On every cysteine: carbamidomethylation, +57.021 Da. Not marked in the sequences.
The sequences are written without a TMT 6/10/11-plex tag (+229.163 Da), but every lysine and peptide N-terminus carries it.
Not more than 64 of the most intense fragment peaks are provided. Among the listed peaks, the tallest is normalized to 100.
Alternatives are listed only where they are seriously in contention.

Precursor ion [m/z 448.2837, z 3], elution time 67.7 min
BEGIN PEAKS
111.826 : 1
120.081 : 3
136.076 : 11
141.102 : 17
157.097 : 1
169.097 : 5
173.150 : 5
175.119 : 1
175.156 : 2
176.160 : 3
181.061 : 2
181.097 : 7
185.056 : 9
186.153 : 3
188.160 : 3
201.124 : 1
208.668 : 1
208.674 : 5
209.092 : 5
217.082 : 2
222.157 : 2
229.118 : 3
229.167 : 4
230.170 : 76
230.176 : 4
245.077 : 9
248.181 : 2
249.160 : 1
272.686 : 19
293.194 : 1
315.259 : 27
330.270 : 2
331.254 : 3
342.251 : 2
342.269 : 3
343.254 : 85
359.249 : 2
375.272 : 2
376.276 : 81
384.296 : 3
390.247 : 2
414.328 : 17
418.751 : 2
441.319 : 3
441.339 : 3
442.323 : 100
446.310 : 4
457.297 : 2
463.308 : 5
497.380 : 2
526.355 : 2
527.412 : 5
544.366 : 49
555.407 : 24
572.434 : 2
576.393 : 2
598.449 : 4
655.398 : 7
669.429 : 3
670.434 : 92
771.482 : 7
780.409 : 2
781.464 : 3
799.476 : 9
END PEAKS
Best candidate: LVIDEPAK, 99%
Molecular formula: C56[13C]8H109N11[15N]2O17
Backbone bonds with an ion: 6 of 7
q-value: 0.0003
Protein: Hepatoma-derived growth factor (HDGF, P51858)
Order taken from the database: P6-A7
Marked peaks:
m/z 442.323: b2
m/z 670.434: b4
m/z 343.254: b1
m/z 376.276: y1
m/z 230.170: tag ion
m/z 544.366: y3
m/z 315.259: a1
m/z 555.407: b3
m/z 272.686: y3²⁺
m/z 141.102: int. PA-CO
m/z 414.328: a2
m/z 799.476: b5
m/z 245.077: int. DE
m/z 771.482: a5
m/z 655.398: y4-H2O
m/z 169.097: int. PA
m/z 527.412: a3
m/z 229.118: int. ID
m/z 781.464: b5-H2O
m/z 359.249: y1-NH3
m/z 217.082: int. DE-CO
m/z 526.355: y3-H2O
m/z 201.124: int. ID-CO

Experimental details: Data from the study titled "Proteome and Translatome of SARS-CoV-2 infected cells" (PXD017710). Species of origin: Homo sapiens. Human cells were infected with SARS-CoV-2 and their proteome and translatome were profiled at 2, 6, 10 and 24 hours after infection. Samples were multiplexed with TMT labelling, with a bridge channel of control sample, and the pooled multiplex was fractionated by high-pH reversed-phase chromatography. The sample: run type: fraction series; material: cells; fraction: 4. The digestion used trypsin. Which instrument and fragmentation? Q Exactive HF and HCD.